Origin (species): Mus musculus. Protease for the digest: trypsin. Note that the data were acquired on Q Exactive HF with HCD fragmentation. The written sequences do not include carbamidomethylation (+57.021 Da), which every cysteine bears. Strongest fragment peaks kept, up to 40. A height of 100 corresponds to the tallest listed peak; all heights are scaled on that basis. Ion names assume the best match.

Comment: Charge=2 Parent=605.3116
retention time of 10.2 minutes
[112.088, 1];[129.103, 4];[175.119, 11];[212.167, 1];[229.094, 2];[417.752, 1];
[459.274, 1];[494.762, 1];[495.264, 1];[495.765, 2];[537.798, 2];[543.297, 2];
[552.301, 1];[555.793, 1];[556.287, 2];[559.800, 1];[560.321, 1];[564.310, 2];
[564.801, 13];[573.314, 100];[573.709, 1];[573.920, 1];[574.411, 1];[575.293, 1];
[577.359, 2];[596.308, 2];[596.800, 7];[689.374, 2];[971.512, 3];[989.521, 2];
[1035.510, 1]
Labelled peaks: y(1) +R at 175.119, y(4) +VFR at 577.359, y(6)^2 +KE at 417.752, b(3) +GGN at 229.094, b(9) at 1035.510, y(5)-17 at 689.374, b(9)-64 at 971.512, precursor-64^2 at 573.314, precursor-18^2 at 596.308, precursor-17^2 at 596.800, imm R-17 at 112.088
Interpretation: GGNM(ox)KEVFRR
P(correct): 90%
Modifications: oxidation on M4
Calculated monoisotopic mass: 1208.6084 Da
Mass error: +0.2 ppm
Explained intensity: 76%
Bond coverage: 4 of 9
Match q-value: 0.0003
Protein: Creatine kinase M-type (Ckm, P07310)
Protein's organism: Mus musculus
Measured neutral mass: 1208.609 Da
Order not shown by the fragments: G1-N3, K5-E6, V7-R9